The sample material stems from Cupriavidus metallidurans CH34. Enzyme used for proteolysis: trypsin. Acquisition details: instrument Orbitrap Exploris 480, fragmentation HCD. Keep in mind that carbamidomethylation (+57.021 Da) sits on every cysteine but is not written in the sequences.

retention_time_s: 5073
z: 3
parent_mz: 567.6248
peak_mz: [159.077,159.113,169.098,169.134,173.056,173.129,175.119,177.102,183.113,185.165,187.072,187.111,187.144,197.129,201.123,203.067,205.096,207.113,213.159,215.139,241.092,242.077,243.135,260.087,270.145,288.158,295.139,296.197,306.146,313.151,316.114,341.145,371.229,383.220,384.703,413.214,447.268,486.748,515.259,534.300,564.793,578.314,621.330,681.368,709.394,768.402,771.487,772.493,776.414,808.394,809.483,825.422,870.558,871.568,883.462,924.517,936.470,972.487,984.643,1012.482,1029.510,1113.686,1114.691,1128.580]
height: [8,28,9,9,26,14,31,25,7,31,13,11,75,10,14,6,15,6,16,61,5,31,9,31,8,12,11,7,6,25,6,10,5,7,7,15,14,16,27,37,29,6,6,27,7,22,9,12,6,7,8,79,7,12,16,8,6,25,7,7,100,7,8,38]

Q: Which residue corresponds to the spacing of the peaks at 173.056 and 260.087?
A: The residue matching the gap of 87.031 is serine (S), residue mass 87.032.

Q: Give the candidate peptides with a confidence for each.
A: GDSVTLVGFGSFSSGKR
Probability: 0.99
Other contenders: none

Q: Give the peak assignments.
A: b2 173.056, internal VT-CO 173.129, y1 175.119, internal GF-CO 177.102, internal VT-H2O 183.113, internal LV-CO 185.165, internal TL-CO 187.144, internal TL-H2O 197.129, internal VT 201.123, internal DS 203.067, internal GF 205.096, internal LV 213.159, internal TL 215.139, b3-H2O 242.077, b3 260.087, internal SVT-H2O 270.145, internal SVT 288.158, b4-H2O 341.145, internal TLVG 371.229, y7^2 384.703, y8^2 413.214, y4 447.268, y9^2 486.748, y10^2 515.259, y5 534.300, y11^2 564.793, y12^2 621.330, y6 681.368, y7 768.402, y8-NH3 808.394, y8 825.422, y9 972.487, y10-NH3 1012.482, y10 1029.510, y11 1128.580